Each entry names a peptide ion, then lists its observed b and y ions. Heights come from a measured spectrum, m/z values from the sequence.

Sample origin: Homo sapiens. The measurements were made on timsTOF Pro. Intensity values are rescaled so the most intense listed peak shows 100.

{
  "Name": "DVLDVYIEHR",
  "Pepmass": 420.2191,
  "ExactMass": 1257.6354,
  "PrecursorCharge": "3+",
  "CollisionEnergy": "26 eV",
  "productMz": [359.188, 312.178, 818.429, 554.305, 717.368, 816.436],
  "int": [100, 45, 41, 40, 27, 24],
  "ann": ["y5++", "y2", "b7", "y4", "y5", "y6"]
}

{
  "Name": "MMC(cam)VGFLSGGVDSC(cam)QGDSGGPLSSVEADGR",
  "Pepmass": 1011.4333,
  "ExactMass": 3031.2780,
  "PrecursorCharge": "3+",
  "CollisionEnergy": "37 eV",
  "productMz": [726.277, 733.348, 544.273, 515.762, 1030.516, 1256.056, 423.119, 1154.011, 522.187, 1403.640, 547.247, 820.380, 1053.953, 1097.469, 933.464, 418.204, 839.361, 1025.443, 1139.505, 926.393, 579.209, 616.299, 1254.532, 1087.538, 1231.591, 846.368, 1501.594],
  "int": [100, 97, 93, 72, 68, 58, 56, 54, 51, 50, 48, 46, 45, 45, 43, 40, 37, 36, 30, 26, 25, 20, 20, 19, 17, 8, 5],
  "ann": ["b6", "y7", "y11++", "y10++", "y10", "y26++", "b3", "y24++", "b4", "y15", "y5", "y8", "y22++", "y23++", "y9", "y4", "b7", "y21++", "b11", "b8", "b5", "y13++", "b12", "y11", "y13", "y17++", "b14"]
}

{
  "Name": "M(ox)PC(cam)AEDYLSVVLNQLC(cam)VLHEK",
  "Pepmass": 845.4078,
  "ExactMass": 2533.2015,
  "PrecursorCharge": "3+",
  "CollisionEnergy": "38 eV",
  "productMz": [413.214, 965.509, 1253.667, 1083.412, 1140.583, 627.337, 526.298, 826.464, 676.871, 720.233, 907.995, 570.795, 769.922, 785.397, 1065.549, 405.126, 1194.555, 883.296, 276.155, 513.774, 476.163, 1130.034, 1145.564, 898.482, 1030.030, 605.206, 726.406, 625.367, 1026.540, 996.380, 1451.804, 1352.735, 1394.633, 1281.549, 1182.481],
  "int": [100, 83, 71, 69, 54, 53, 50, 50, 46, 45, 41, 39, 39, 37, 37, 37, 37, 37, 36, 35, 34, 32, 32, 31, 31, 30, 30, 29, 28, 22, 21, 21, 14, 4, 3],
  "ann": ["y3", "y16++", "y10", "b9", "y9", "y10++", "y4", "y14++", "y11++", "b6", "y15++", "y9++", "y13++", "y6", "y18++", "b3", "b20++", "b7", "y2", "y8++", "b4", "b19++", "y19++", "y7", "y17++", "b5", "y12++", "y5", "y8", "b8", "y12", "y11", "b12", "b11", "b10"]
}

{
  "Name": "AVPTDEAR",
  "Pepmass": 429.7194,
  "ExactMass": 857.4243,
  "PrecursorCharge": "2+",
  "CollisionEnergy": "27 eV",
  "productMz": [591.273, 688.326, 490.226, 375.199, 787.394, 246.156],
  "int": [100, 88, 66, 26, 22, 16],
  "ann": ["y5", "y6", "y4", "y3", "y7", "y2"]
}

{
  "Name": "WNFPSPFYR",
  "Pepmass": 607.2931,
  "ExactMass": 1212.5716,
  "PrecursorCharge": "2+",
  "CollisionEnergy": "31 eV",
  "productMz": [766.388, 582.303, 1027.500, 669.336, 301.130, 448.198, 913.457],
  "int": [100, 97, 88, 78, 59, 57, 44],
  "ann": ["y6", "y4", "y8", "y5", "b2", "b3", "y7"]
}

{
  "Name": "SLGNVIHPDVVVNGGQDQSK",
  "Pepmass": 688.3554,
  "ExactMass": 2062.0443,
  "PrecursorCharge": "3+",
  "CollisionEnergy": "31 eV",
  "productMz": [931.971, 672.867, 516.777, 615.846, 903.461, 258.145, 833.375, 605.289, 796.905, 1032.547, 719.332, 584.340, 846.439, 671.833, 372.188, 933.479, 1342.660, 1031.512, 1131.616, 471.256, 1230.684, 932.443, 721.399],
  "int": [100, 76, 75, 64, 62, 61, 54, 47, 46, 46, 46, 43, 42, 41, 40, 40, 38, 37, 37, 36, 25, 21, 17],
  "ann": ["y18++", "b13++", "b10++", "b12++", "y17++", "b3", "y8", "y5", "y15++", "b10", "y7", "b6", "y16++", "y13++", "b4", "b9", "y13", "y10", "b11", "b5", "b12", "y9", "b7"]
}

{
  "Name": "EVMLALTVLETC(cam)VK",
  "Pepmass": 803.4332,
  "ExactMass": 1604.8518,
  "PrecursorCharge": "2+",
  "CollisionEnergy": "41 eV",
  "productMz": [406.212, 544.280, 360.159, 473.243, 749.386, 507.260, 636.302, 848.455, 949.502, 1133.624, 1246.708, 1062.586],
  "int": [100, 99, 63, 57, 51, 47, 44, 42, 39, 33, 18, 14],
  "ann": ["y3", "b5", "b3", "b4", "y6", "y4", "y5", "y7", "y8", "y10", "y11", "y9"]
}